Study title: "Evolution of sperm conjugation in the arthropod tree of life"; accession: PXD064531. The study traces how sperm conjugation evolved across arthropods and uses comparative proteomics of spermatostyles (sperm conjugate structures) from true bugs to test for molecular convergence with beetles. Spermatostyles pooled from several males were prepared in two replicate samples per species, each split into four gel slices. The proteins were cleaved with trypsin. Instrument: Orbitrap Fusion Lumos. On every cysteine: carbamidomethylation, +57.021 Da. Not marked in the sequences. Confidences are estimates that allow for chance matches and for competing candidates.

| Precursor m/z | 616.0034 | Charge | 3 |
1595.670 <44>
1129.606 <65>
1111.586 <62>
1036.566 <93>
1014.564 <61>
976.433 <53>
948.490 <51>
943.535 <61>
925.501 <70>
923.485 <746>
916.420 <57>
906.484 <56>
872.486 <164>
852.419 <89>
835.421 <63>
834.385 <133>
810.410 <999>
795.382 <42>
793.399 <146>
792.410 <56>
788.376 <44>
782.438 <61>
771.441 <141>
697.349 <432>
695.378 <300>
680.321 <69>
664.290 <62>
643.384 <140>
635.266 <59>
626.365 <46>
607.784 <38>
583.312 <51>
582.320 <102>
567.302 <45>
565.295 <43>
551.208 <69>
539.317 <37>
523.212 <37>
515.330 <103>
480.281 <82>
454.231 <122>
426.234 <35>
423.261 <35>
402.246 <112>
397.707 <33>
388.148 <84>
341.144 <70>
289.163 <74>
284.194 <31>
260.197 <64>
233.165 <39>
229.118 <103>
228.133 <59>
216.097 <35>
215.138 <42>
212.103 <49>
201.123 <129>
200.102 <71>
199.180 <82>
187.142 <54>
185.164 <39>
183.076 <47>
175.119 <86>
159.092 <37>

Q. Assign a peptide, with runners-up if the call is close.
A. DLKPENLLIDSQGYLK (0.99)

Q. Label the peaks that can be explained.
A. 810.410 (y7) | 923.485 (y8) | 697.349 (b6) | 695.378 (y6) | 793.399 (b7-NH3) | 201.123 (a2) | 454.231 (PENL internal) | 229.118 (b2) | 1036.566 (y9) | 388.148 (DSQG internal) | 480.281 (y4) | 341.144 (PEN internal) | 680.321 (b6-NH3) | 260.197 (y2) | 228.133 (NL internal) | 792.410 (b7-H2O) | 906.484 (b8-NH3) | 583.312 (b5) | 565.295 (b5-H2O) | 423.261 (y3) | 216.097 (SQ internal)

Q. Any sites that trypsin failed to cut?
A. The peptide contains none.